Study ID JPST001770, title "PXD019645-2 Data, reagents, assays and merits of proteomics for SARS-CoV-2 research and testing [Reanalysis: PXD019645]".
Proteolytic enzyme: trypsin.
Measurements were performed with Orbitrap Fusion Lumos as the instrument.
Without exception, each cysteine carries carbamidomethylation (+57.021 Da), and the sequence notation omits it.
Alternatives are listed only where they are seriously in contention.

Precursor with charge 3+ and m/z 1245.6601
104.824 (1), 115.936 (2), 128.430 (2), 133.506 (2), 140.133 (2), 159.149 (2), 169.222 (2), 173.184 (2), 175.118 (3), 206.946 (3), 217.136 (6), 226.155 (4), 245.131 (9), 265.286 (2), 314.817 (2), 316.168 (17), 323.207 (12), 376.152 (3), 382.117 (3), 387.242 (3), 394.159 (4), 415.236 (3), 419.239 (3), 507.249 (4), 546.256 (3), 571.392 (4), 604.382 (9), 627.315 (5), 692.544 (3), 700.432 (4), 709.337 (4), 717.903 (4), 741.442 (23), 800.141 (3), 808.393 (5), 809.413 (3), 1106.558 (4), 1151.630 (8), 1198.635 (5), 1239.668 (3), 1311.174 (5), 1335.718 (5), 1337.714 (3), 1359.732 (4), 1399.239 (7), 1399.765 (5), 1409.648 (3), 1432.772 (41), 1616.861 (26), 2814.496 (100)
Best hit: LMAVTEYIPPKPAIHPSCLPSPPSPPQEEIGLIR, strong
Calculated monoisotopic mass: 3733.9576 Da; Mass error: +0.2 ppm; Cleavages seen: 12 of 33; Precursor neutral mass: 3733.958 Da
Peak identities: {"y1+": 175.118, "a2+": 217.136, "internal PK": 226.155, "b2+": 245.131, "b3+": 316.168, "internal PPK": 323.207, "internal TEY-H2O": 376.152, "a4+": 387.242, "internal TEY": 394.159, "b4+": 415.236, "internal PAIH": 419.239, "y5+": 571.392, "internal PPKPAI": 604.382, "b6-H2O+": 627.315, "y6+": 700.432, "b7+": 808.393, "y10+": 1151.630, "y12+": 1335.718, "y26-NH3++": 1399.239, "y13+": 1432.772, "y15+": 1616.861, "y26+": 2814.496}